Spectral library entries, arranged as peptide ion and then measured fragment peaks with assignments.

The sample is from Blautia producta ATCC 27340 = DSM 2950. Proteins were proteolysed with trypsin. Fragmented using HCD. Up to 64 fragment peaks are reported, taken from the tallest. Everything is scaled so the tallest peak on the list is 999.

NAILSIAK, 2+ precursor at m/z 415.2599
102.055 281
102.091 131
110.071 221
113.070 67
116.070 222
120.080 999
123.116 190
129.102 564 y1-H2O
130.049 127
130.065 84
130.085 233 y1-NH3
134.044 63
136.075 340
141.065 159
142.086 74
143.117 97
146.059 142
147.112 349 y1
156.076 63
157.133 200
158.091 359 a2
159.076 112
159.090 121
173.127 74
175.118 320
183.111 95
184.132 142
184.168 97
185.127 140
186.086 159 b2
187.107 279
191.117 64
201.122 296 y2-NH3
202.106 138
215.114 79
218.148 106 y2
226.117 67
227.100 82
229.153 73
231.115 69
234.176 223
240.133 100
258.144 77
259.109 75
262.139 115
274.162 87
296.194 62
314.197 177
315.165 175
347.189 64
381.220 64
418.261 222 y4
444.210 65
502.330 77
531.348 231 y5
532.259 152
574.325 76
609.313 110
644.430 227 y6
645.346 96
647.295 102
680.365 66
716.380 73
725.453 103
Confidence: 98%